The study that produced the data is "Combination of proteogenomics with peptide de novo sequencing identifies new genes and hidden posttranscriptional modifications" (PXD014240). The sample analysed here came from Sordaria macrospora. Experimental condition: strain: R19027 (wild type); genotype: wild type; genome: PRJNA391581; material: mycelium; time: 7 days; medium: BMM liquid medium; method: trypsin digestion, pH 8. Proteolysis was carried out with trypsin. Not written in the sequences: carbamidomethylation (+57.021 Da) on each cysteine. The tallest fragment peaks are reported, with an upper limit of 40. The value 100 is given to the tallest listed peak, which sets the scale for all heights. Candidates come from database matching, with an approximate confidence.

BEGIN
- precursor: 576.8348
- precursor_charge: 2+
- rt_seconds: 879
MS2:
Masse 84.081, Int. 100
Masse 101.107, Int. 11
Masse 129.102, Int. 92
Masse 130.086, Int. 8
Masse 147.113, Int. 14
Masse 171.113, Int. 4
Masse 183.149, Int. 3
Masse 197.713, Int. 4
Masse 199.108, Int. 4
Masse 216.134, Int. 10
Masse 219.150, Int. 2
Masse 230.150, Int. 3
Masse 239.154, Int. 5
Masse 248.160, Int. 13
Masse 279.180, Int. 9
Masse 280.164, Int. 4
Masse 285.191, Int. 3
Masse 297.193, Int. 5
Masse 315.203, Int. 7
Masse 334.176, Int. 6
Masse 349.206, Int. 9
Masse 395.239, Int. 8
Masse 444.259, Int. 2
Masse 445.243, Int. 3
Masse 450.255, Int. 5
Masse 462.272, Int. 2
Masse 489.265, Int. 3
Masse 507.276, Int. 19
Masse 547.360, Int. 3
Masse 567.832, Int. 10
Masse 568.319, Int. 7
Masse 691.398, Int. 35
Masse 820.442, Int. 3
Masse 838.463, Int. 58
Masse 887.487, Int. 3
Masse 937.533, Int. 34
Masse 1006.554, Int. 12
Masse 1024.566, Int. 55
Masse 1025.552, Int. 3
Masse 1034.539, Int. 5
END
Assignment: KSVFLAGTTTK (99%)
Molecular formula: C52H89N13O16
Error: +0.0 ppm
Matched intensity: 90%
Bond coverage: 9 of 10
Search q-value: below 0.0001
Annotation:
84.081 → K-17 immonium
101.107 → a1
129.102 → y1-18
130.086 → y1-17
147.113 → y1
199.108 → b2-17
216.134 → b2
230.150 → y2-18
248.160 → y2
297.193 → b3-18
315.203 → b3
334.176 → int(SVF)
349.206 → y3
444.259 → b4-18
445.243 → b4-17
450.255 → y4
462.272 → b4
489.265 → y5-18
507.276 → y5
567.832 → prec-18^2+
568.319 → prec-17^2+
691.398 → y7
838.463 → y8
937.533 → y9
1006.554 → b10
1024.566 → y10